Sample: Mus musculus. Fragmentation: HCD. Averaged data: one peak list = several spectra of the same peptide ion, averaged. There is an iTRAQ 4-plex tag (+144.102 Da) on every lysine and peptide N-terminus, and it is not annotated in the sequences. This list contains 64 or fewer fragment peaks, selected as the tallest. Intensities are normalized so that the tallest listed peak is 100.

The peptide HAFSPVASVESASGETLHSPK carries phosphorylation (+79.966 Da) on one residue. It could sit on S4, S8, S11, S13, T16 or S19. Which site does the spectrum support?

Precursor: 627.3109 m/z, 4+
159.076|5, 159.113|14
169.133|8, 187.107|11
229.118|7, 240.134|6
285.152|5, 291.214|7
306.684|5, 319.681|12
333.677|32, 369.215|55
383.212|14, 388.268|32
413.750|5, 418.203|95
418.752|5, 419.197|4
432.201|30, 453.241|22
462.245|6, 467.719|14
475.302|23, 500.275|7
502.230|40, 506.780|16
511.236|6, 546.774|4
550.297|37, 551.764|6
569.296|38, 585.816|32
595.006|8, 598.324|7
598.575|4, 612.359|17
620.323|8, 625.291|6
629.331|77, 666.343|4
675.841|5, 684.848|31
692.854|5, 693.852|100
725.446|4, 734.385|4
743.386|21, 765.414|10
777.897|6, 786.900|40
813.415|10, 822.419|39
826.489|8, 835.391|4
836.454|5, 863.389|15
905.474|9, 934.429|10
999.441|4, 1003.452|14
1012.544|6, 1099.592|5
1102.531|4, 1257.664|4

The ion evidence from b6^2 at 432.201, y14^2 at 786.900 and y15^2 at 822.419 matches a modified S4 and not a modification on S8. Supporting ion data: y11^2 at 629.331, y12^2 at 693.852 and y14^2 at 786.900. Fit: S4, not S11. Modification at S4 explains y11^2 at 629.331, y12^2 at 693.852 and y14^2 at 786.900; modification at S13 does not. HAFS[Phospho]PVASVESASGETLHSPK, modified at S4.

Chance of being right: 0.99
Fragment annotation: 291.21 y1 +K, 388.27 y2 +P, 475.30 y3 +S, 612.36 y4 +H, 306.68 y4^2, 725.45 y5 +L, 826.49 y6 +T, 413.75 y6^2, 1012.54 y8 +GE, 506.78 y8^2, 1099.59 y9 +S, 550.30 y9^2, 585.82 y10^2 +A, 1257.66 y11 +S, 629.33 y11^2, 693.85 y12^2 +E, 743.39 y13^2 +V, 786.90 y14^2 +S, 822.42 y15^2 +A, 500.28 b3 +HAF, 863.39 b6 +S[Phospho]PV, 432.20 b6^2, 934.43 b7 +A, 467.72 b7^2, 511.24 b8^2 +S, 625.29 b10^2 +VE, 620.32 y11-H2O^2, 684.85 y12-H2O^2, 734.39 y13-H2O^2, 777.90 y14-H2O^2, 813.42 y15-H2O^2, 569.30 b4-H3PO4, 285.15 b4-H3PO4^2, 666.34 b5-H3PO4, 333.68 b5-H3PO4^2, 765.41 b6-H3PO4, 383.21 b6-H3PO4^2, 836.45 b7-H3PO4, 1003.45 b8-H2O, 462.25 b8-H3PO4^2, 502.23 b8-H2O^2, 1102.53 b9-H2O, 551.76 b9-H2O^2, 835.39 a6, 159.08 AS internal, 159.11 SV-CO internal, 187.11 SV internal, 229.12 VE internal